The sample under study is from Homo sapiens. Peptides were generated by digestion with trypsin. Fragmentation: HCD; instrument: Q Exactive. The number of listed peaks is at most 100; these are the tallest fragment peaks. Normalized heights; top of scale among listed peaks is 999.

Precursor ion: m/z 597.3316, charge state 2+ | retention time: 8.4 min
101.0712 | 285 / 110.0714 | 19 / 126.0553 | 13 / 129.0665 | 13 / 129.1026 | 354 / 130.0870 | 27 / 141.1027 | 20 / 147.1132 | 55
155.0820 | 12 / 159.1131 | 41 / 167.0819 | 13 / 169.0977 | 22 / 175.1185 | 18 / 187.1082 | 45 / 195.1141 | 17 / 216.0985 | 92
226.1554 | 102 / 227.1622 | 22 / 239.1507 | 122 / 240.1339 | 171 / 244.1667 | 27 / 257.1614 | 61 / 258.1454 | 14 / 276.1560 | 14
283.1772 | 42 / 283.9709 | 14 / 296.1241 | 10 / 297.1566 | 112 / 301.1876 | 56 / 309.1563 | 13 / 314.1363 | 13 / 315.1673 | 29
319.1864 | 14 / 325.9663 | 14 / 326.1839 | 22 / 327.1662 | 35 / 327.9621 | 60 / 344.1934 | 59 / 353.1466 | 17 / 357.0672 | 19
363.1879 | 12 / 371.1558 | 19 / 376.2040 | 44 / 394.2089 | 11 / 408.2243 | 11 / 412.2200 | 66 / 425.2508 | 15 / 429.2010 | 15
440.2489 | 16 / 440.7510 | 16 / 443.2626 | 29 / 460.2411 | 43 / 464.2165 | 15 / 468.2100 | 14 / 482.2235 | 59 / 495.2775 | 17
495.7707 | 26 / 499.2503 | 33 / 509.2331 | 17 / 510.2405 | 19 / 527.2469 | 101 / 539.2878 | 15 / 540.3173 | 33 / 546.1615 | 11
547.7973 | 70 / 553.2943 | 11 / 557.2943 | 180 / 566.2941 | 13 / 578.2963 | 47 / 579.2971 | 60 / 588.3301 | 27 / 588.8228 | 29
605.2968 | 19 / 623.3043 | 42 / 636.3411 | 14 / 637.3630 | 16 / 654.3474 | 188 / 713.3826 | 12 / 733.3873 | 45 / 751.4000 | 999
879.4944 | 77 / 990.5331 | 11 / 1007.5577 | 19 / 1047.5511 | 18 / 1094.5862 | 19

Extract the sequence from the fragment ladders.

Precursor m/z 597.3316, charge 2+, neutral mass 1192.649 Da.

We read the y series from the C-terminus, starting from water plus a proton (19.018):
y1 147.1132: +128.0954 = K
y2 276.1560: +129.0428 = E
y3 363.1879: +87.0319 = S
y4 460.2411: +97.0532 = P
y5 557.2943: +97.0532 = P
y6 654.3474: +97.0531 = P
y7 751.4000: +97.0526 = P
y8 879.4944: +128.0944 = K
y9 1007.5577: +128.0633 = Q
y10 1094.5862: +87.0285 = S
Step from the last y ion to MH+: 99.07 = V

The b ions, taken from the N-terminus, build up from a proton (1.007):
b2 187.1082: +186.1009 = a gap, perhaps S + V
b3 315.1673: +128.0591 = Q
b4 443.2626: +128.0953 = K
b5 540.3173: +97.0547 = P
b6 637.3630: +97.0457 = P
b ion 1047.5511: +410.1881 = a gap (residues unknown)
Spacing between the final b ion and MH+ minus water: 128.09 = K

The peptide matched here is VSQKPPPPSEK; its mass is calculated as 1192.645 Da.

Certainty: confident, 99%
Annotated peaks: Q immonium at 101.07 | y1-H2O at 129.10 | y1-NH3 at 130.09 | y1 at 147.11 | a2 at 159.11 | b2-H2O at 169.10 | b2 at 187.11 | internal-PP at 195.11 | internal-SQ at 216.10 | internal-KP at 226.16 | internal-QK at 257.16 | y2-H2O at 258.15 | y2 at 276.16 | internal-PSE-H2O at 296.12 | b3-H2O at 297.16 | internal-PSE at 314.14 | b3 at 315.17 | b6^2 at 319.19 | internal-SQK-H2O at 326.18 | internal-SQK at 344.19 | y3 at 363.19 | y7^2 at 376.20 | b4-H2O at 425.25 | y8^2 at 440.25 | y8^2 iso1 at 440.75 | b4 at 443.26 | y4 at 460.24 | y9-H2O^2 at 495.28 | y9-NH3^2 at 495.77 | y5-H2O at 539.29 | b5 at 540.32 | y10^2 at 547.80 | y5 at 557.29 | precursor-H2O^2 at 588.33 | precursor-NH3^2 at 588.82 | internal-PPPPSE at 605.30 | y6-H2O at 636.34 | b6 at 637.36 | y6 at 654.35 | y7-H2O at 733.39 | y7 at 751.40 | y8 at 879.49 | y9-NH3 at 990.53 | y9 at 1007.56 | b10 at 1047.55 | y10 at 1094.59